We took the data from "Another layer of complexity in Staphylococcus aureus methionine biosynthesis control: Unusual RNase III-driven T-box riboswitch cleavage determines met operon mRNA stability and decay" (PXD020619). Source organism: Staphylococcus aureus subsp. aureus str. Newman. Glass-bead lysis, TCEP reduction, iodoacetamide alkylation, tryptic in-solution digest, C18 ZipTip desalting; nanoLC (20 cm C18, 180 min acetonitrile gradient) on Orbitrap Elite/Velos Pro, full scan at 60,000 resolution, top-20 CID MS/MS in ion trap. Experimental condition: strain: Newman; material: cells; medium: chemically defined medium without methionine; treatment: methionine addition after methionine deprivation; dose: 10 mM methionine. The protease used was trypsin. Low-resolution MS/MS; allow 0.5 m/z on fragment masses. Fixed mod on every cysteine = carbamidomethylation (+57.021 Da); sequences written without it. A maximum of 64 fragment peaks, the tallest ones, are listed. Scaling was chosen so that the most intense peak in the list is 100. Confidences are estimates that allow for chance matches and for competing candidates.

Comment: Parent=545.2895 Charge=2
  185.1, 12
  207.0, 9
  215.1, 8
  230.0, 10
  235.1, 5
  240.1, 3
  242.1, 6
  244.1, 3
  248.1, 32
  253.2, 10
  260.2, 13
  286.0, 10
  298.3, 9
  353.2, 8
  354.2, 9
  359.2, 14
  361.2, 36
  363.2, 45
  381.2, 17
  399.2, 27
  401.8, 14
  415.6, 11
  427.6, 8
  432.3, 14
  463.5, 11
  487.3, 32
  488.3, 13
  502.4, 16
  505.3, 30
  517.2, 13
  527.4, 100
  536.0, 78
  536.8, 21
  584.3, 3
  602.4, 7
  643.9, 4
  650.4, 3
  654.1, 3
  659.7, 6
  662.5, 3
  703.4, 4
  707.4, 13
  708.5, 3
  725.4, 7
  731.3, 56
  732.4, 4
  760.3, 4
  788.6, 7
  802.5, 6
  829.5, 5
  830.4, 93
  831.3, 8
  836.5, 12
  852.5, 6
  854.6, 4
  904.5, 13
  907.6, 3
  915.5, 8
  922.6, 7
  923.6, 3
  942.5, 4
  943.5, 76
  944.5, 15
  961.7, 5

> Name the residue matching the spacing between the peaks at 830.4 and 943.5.
The gap comes to 113.1. The residue that fits is leucine or isoleucine (L/I), residue mass 113.1.

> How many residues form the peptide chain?
9 residues.

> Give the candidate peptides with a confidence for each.
AMRENEVIK (prob. 98%)

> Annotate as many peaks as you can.
185.1 b2-18, 260.2 y2, 359.2 b3 or y3, 488.3 y4 or b4, 536.0 parent-18^2, 703.4 a6, 731.3 y6 or b6, 802.5 a7, 830.4 b7, 831.3 b7 isotope, 915.5 a8, 943.5 b8, 944.5 b8 isotope

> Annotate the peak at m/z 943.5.
Peak at m/z 943.5, assigned b8: the first 8 residues (AMRENEVI), charge 1+.

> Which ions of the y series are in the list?
y2.

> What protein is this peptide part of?
Glutamine synthetase (glnA, P0A040), residues 400 to 408 (shared; other genes: 3).